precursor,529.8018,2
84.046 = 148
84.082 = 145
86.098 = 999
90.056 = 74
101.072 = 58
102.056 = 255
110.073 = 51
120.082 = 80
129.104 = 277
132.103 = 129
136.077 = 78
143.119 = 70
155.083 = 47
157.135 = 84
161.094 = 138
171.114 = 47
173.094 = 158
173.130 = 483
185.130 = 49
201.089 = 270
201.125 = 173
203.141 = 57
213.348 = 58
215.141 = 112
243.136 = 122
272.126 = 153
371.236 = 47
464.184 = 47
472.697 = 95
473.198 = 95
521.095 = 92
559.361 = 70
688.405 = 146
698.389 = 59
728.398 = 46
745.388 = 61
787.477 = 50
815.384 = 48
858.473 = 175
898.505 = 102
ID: AEAVELSRAL
Certainty: 99%
Theoretical neutral mass: 1057.5768 Da; Precursor error: +11.6 ppm; Explained intensity: 64%; Protein match: Dynein axonemal assembly factor 5 (DNAAF5, Q86Y56); Measured neutral mass: 1057.589 Da; Order taken from the database: A1-E2, L6-R8
What each peak is: 84.05: immonium E-H2O, 86.10: immonium L/I, 102.06: immonium E, 132.10: y1, 143.12: int(AV-CO), 171.11: int(AV), 173.09: a2, 173.13: int(LS-CO), 185.13: y2-H2O, 201.09: b2, 201.13: int(LS), 203.14: y2, 215.14: int(EL-CO), 243.14: int(EL), 272.13: b3, 559.36: y5, 688.41: y6, 787.48: y7

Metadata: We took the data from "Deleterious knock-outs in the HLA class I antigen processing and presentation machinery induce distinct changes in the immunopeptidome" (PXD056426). Species of origin: Homo sapiens. Experimental condition: strain: HAP1; material: cultured cells; extract: HLA class I immunopeptides (W6/32 immunoprecipitation). These peptides were analyzed without prior protease digestion. The spectra come from Q Exactive HF, and fragmentation was by HCD.